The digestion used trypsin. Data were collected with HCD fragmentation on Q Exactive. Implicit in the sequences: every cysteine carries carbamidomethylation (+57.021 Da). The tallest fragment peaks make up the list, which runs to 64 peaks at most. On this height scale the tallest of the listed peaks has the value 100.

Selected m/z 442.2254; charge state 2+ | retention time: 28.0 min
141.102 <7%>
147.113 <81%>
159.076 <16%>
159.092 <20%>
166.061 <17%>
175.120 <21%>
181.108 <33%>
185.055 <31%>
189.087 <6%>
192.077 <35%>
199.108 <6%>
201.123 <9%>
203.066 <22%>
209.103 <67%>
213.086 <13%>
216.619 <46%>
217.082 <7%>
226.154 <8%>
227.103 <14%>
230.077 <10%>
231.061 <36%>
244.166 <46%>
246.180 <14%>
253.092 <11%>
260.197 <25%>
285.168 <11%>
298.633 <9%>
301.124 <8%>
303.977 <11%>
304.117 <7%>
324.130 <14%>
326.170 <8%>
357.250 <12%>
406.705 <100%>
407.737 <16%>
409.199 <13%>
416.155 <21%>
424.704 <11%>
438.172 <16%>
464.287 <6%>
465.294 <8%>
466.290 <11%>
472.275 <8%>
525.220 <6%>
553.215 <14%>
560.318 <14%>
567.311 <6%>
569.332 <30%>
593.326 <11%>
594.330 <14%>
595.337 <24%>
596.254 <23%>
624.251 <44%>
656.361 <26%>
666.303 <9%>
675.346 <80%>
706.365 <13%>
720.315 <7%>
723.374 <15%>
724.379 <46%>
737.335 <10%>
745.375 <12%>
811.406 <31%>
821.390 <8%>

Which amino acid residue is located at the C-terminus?
Residue: lysine (K).

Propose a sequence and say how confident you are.
- AHDNWLK - 0.99

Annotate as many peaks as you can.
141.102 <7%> ?
147.113 <81%> y1
159.076 <16%> ?
159.092 <20%> imm W
166.061 <17%> ?
175.120 <21%> ?
181.108 <33%> a2
185.055 <31%> ?
189.087 <6%> ?
192.077 <35%> ?
199.108 <6%> ?
201.123 <9%> ?
203.066 <22%> ?
209.103 <67%> b2
213.086 <13%> ?
216.619 <46%> ?
217.082 <7%> ?
226.154 <8%> ?
227.103 <14%> ?
230.077 <10%> ?
231.061 <36%> ?
244.166 <46%> ?
246.180 <14%> ?
253.092 <11%> ?
260.197 <25%> y2
285.168 <11%> ?
298.633 <9%> ?
301.124 <8%> ?
303.977 <11%> ?
304.117 <7%> b5-NH3++
324.130 <14%> b3
326.170 <8%> ?
357.250 <12%> ?
406.705 <100%> y6++
407.737 <16%> ?
409.199 <13%> ?
416.155 <21%> int. DNW
424.704 <11%> ?
438.172 <16%> b4
464.287 <6%> ?
465.294 <8%> ?
466.290 <11%> ?
472.275 <8%> ?
525.220 <6%> ?
553.215 <14%> int. HDNW
560.318 <14%> y4
567.311 <6%> ?
569.332 <30%> ?
593.326 <11%> ?
594.330 <14%> ?
595.337 <24%> ?
596.254 <23%> a5
624.251 <44%> b5
656.361 <26%> ?
666.303 <9%> ?
675.346 <80%> y5
706.365 <13%> ?
720.315 <7%> b6-NH3
723.374 <15%> ?
724.379 <46%> ?
737.335 <10%> b6
745.375 <12%> ?
811.406 <31%> ?
821.390 <8%> ?

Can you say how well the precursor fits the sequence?
+1.6 ppm, based on a calculated m/z of 442.2247.

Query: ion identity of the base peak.
The peak at m/z 406.705 is y6++: the last 6 residues (HDNWLK), charge 2+.

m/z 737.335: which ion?
Ion b6 is the peak at m/z 737.335: the first 6 residues (AHDNWL), charge 1+.

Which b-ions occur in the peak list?
b2, b3, b4, b5 and b6.